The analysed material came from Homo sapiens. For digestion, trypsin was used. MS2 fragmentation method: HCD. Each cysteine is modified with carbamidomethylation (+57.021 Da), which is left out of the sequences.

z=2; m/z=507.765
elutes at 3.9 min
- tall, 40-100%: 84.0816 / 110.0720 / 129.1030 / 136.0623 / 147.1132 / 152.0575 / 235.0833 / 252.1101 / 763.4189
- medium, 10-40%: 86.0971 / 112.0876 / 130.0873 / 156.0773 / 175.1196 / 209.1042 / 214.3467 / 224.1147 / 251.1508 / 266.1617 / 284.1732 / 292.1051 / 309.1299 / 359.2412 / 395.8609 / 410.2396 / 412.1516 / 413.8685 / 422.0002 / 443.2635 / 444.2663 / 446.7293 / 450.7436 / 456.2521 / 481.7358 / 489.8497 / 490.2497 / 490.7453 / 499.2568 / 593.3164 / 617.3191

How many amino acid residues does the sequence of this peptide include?
Residue count: 9.

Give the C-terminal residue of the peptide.
K, lysine.

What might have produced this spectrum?
NHGIHTAHK
Estimated confidence: 0.99

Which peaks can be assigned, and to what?
84.0816 imm K-NH3
86.0971 imm L/I
110.0720 imm H
129.1030 y1-H2O
130.0873 y1-NH3
147.1132 y1
209.1042 int. AH
224.1147 a2
235.0833 b2-NH3
251.1508 int. IH
252.1101 b2
266.1617 y2-H2O
284.1732 y2
292.1051 b3-NH3
309.1299 b3
450.7436 y8++
456.2521 y4
499.2568 parent-NH3++
593.3164 y5
763.4189 y7